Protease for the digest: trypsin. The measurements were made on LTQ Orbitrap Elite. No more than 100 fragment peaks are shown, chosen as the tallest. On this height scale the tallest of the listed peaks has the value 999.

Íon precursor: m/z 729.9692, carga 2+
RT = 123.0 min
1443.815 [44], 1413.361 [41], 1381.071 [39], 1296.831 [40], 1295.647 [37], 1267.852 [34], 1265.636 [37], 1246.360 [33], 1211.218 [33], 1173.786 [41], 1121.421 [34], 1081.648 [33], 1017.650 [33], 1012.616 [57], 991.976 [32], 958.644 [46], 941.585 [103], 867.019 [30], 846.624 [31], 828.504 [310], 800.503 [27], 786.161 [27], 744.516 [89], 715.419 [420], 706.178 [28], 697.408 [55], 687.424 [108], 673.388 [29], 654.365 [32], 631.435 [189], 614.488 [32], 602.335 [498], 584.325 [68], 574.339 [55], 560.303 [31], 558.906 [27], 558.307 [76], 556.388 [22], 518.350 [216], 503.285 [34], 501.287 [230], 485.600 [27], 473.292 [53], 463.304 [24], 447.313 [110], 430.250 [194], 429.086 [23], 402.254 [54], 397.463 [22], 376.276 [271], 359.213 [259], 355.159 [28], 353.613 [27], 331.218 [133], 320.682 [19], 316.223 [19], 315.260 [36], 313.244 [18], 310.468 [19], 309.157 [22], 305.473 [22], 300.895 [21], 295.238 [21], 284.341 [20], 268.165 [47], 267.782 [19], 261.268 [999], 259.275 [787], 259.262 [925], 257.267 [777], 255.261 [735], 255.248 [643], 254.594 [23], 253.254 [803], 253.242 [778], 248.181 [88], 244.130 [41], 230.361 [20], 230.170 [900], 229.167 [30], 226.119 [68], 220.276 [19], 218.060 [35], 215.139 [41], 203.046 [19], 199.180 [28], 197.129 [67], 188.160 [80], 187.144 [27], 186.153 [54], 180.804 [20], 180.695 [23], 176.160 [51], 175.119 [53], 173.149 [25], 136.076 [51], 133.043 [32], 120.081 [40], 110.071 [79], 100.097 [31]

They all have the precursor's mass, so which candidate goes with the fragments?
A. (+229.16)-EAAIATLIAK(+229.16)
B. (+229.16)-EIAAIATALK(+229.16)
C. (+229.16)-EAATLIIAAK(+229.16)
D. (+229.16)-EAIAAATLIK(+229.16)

Choice C, (+229.16)-EAATLIIAAK(+229.16).

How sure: 0.99
What each peak is: 376.276 (y(1)); 447.313 (y(2)); 518.350 (y(3)); 631.435 (y(4)); 744.516 (y(5)); 958.644 (y(7)); 359.213 (b(1)); 430.250 (b(2)); 501.287 (b(3)); 602.335 (b(4)); 715.419 (b(5)); 828.504 (b(6)); 941.585 (b(7)); 1012.616 (b(8)); 584.325 (b(4)-H2O); 697.408 (b(5)-H2O); 331.218 (a(1)); 402.254 (a(2)); 473.292 (a(3)); 574.339 (a(4)); 687.424 (a(5)); 800.503 (a(6)); 226.119 (int AAT-H2O); 244.130 (int AAT); 230.170 (whole tag)